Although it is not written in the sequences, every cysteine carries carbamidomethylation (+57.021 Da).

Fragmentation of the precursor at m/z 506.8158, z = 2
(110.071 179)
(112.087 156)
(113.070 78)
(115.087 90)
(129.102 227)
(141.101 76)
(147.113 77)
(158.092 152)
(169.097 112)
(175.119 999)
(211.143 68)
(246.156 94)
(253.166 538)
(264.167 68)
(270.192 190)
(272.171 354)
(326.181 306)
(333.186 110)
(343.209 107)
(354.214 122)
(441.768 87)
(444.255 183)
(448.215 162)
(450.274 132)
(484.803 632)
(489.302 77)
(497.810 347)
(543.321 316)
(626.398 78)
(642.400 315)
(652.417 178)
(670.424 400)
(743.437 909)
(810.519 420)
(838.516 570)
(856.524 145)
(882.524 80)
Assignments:
m/z 112.087: immonium R-NH3
m/z 141.101: internal-PA-CO
m/z 158.092: y1-NH3
m/z 169.097: internal-PA
m/z 175.119: y1
m/z 246.156: y2
m/z 253.166: b2-NH3
m/z 270.192: b2
m/z 326.181: y3-NH3
m/z 343.209: y3
m/z 354.214: b3-NH3
m/z 441.768: y8-NH3++
m/z 444.255: y4
m/z 450.274: y8++
m/z 497.810: parent-H2O++
m/z 543.321: y5
m/z 642.400: y6
m/z 652.417: b6-H2O
m/z 670.424: b6
m/z 743.437: y7
m/z 810.519: a8
m/z 838.516: b8
m/z 882.524: y8-NH3
Possible sequences:
* LRTVVTPAR	99%
Monoisotopic mass: 1011.6189 Da
Mass error: -1.8 ppm
Explained intensity: 74%
Bond coverage: 8 of 8
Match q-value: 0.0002
Protein's organism: Mus musculus
Observed mass: 1011.617 Da

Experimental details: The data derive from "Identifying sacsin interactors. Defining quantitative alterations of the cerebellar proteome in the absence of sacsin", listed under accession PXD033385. The study's record names Homo sapiens and Mus musculus. Conditions of this sample: strain: C57BL/6; material: cerebellum; genotype: Sacs knockout; extract: whole tissue lysate (8 M urea); method: Orbitrap Exploris 480. The protease here was trypsin. Fragmentation was done with HCD.